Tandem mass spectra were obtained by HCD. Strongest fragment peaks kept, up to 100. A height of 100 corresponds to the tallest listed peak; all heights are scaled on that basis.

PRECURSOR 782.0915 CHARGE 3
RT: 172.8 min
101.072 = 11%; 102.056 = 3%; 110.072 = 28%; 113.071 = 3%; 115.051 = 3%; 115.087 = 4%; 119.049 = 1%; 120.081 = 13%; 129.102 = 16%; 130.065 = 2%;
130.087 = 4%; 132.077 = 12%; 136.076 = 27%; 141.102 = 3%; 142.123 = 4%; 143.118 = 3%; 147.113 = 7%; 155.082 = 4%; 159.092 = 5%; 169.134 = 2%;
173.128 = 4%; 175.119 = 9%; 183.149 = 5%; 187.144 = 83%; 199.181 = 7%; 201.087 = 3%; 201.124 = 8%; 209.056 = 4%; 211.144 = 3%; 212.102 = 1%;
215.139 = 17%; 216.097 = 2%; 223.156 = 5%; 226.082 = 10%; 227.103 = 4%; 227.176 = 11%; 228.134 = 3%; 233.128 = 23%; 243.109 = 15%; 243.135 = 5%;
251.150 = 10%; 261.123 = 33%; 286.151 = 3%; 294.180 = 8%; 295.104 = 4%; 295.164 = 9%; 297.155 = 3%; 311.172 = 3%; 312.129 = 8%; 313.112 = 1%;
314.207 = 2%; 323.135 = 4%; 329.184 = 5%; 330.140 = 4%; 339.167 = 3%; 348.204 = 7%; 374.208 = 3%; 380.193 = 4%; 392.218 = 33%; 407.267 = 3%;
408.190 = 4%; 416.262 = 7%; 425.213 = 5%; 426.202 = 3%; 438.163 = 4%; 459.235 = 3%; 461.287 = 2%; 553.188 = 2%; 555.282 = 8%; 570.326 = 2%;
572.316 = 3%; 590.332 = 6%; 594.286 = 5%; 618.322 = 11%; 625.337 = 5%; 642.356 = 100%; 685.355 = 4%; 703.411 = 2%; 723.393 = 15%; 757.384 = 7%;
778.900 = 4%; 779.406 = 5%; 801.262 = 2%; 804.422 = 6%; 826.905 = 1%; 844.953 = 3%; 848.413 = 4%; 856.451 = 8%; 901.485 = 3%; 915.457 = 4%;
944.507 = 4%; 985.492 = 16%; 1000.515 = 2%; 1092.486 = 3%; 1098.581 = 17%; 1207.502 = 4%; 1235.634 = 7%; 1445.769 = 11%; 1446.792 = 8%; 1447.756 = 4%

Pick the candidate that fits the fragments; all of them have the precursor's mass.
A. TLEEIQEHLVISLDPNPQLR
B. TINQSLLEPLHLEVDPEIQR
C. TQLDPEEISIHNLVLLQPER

Answer: B

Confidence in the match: 99%
Fragment matches: Q immonium = 101.07 | E immonium = 102.06 | H immonium = 110.07 | internal-SL-CO = 173.13 | y1 = 175.12 | internal-PL-CO = 183.15 | a2 = 187.14 | internal-LL-CO = 199.18 | internal-SL = 201.12 | internal-PL = 211.14 | b2 = 215.14 | internal-QS = 216.10 | internal-LH-CO = 223.16 | internal-EP = 227.10 | internal-LL = 227.18 | internal-IN = 228.13 | internal-NQ = 243.11 | internal-LE = 243.14 | internal-LH = 251.15 | y2-NH3 = 286.15 | b3-H2O = 311.17 | internal-NQS-H2O = 312.13 | internal-SLL = 314.21 | b3 = 329.18 | internal-NQS = 330.14 | internal-PLH = 348.20 | internal-HLE = 380.19 | y3 = 416.26 | internal-PLHL = 461.29 | internal-PLHLE = 590.33 | y10++ = 618.32 | y5-NH3 = 625.34 | y5 = 642.36 | y12++ = 723.39 | y6 = 757.38 | y13-H2O++ = 778.90 | y13-NH3++ = 779.41 | y7 = 856.45 | y16++ = 944.51 | y8 = 985.49 | y9 = 1098.58 | y10 = 1235.63 | y12 = 1445.77